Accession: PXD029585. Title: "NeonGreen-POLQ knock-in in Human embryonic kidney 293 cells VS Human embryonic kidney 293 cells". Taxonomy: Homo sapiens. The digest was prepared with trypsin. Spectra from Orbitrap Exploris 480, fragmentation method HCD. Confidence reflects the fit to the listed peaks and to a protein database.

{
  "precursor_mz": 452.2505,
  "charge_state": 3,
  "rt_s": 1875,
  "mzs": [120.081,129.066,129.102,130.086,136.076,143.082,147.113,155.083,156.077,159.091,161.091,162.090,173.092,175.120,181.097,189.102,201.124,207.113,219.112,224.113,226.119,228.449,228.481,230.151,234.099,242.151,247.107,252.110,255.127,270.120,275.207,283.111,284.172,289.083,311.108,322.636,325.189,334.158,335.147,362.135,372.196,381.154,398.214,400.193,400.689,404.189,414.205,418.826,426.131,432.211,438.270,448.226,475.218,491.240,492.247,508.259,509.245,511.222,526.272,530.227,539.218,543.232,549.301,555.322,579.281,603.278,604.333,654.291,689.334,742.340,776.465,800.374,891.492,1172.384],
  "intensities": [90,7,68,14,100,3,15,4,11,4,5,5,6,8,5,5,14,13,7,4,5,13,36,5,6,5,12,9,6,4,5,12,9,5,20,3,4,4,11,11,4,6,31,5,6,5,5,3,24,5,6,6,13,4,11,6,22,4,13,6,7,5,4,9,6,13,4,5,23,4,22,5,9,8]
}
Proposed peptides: {"FSTKDPLQYKK": 0.99}
Precursor mass error: +0.3 ppm
Explained intensity: 42%
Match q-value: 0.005
From protein: Zinc finger protein 518B (ZNF518B, Q9C0D4)
Residues: 142-152
Species: Homo sapiens
Precursor neutral mass: 1353.730 Da
Order not fixed by the main ion series: S2-K4, P6-Q8
Fragment assignments:
120.08 Imm-F
129.10 y1-H2O
130.09 y1-NH3
136.08 Imm-Y
147.11 y1
207.11 a2
224.11 b4-NH3(2+)
275.21 y2
432.21 internal STKD
438.27 y3
549.30 y4-NH3
579.28 b5
604.33 y10(2+)
776.47 y6
891.49 y7
Probably co-isolated: M(+15.99)YDLQYQGGHK (3+), giving y2 284.17, b2 311.11, y4 398.21, b3 426.13, y5 526.27, b4 539.22, y6 689.33